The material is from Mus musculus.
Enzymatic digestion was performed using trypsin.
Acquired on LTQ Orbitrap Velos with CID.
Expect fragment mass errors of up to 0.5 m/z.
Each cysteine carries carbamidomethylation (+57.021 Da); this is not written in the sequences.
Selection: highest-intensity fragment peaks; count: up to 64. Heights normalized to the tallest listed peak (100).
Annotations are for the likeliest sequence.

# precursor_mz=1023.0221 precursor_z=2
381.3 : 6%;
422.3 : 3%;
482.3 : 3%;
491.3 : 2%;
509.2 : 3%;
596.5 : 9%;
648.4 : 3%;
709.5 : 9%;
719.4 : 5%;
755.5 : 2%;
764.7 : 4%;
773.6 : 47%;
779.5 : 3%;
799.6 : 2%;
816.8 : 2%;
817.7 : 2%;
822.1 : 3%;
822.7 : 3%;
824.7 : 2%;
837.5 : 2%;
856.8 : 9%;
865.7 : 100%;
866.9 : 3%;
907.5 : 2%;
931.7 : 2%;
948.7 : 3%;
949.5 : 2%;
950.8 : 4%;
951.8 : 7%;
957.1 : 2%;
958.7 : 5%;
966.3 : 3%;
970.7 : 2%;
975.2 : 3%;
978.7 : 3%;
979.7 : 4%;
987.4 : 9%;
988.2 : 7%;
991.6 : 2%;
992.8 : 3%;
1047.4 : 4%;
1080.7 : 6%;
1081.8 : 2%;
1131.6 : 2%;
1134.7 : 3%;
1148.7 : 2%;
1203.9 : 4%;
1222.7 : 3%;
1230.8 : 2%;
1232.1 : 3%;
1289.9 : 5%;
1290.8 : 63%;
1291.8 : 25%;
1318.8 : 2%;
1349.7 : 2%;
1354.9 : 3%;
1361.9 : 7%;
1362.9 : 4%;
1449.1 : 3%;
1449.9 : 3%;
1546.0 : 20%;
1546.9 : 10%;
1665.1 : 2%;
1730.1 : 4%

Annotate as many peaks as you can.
[(381.3, "y3 +PEK(+8)"), (596.5, "y5 +SQ"), (709.5, "y6 +L"), (822.7, "y7 +I"), (1080.7, "y9 +EE"), (1290.8, "y11 +PI"), (1361.9, "y12 +A"), (1546.0, "y14 +PS"), (773.6, "y14^2"), (1730.1, "y16 +PS"), (865.7, "y16^2"), (958.7, "y17^2 +W"), (755.5, "b7"), (1449.9, "b13"), (491.3, "y4-H2O"), (856.8, "y16-H2O^2"), (482.3, "b4-H2O"), (1318.8, "b12-H2O"), (1081.8, "y9 M+1"), (1291.8, "y11 M+1"), (1362.9, "y12 M+1"), (1546.9, "y14 M+1")]

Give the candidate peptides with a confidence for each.
EWPSPSAPIEEILSQPEK(+8), probability 0.99

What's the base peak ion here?
Peak m/z 865.7 -> y16^2: the last 16 residues (PSPSAPIEEILSQPEK), charge 2+.